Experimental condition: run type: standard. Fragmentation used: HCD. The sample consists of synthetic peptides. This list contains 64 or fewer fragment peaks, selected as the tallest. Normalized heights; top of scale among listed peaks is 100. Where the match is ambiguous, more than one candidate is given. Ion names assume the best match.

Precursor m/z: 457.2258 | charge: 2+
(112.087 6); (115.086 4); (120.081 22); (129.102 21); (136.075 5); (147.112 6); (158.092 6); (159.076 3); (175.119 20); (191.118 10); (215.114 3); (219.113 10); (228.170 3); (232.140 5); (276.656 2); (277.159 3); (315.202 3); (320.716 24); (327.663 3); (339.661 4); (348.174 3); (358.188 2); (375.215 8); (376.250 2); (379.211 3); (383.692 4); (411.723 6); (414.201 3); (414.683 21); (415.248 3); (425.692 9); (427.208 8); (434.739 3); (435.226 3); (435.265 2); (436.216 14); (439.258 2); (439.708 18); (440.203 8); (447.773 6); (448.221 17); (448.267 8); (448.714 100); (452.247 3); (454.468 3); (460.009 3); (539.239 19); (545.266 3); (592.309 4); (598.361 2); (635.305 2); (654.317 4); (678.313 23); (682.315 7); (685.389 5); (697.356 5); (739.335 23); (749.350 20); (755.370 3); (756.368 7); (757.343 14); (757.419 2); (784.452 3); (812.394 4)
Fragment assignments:
prec-NH3++	448.714
b6	739.335
y5-NH3	678.313
immonium F	120.081
y1	175.119
y6-NH3	749.350
y4	539.239
prec-H2O++	448.221
a2	191.118
b2	219.113
b3	375.215
b5	682.315
y1-NH3	158.092
immonium R-NH3	112.087
y2	232.140
a5	654.317
y5-NH3++	339.661
y6++	383.692
y5++	348.174
y3	379.211
y2-NH3	215.114
b3-NH3	358.188
Best candidate: FARC[+57.0215]FGR - 0.99
Modified residues: carbamidomethylation on C4 | Molecular formula: C40H60N14O9S | Monoisotopic mass: 912.4388 Da | Explained intensity: 55% | Cleavages seen: 6 of 6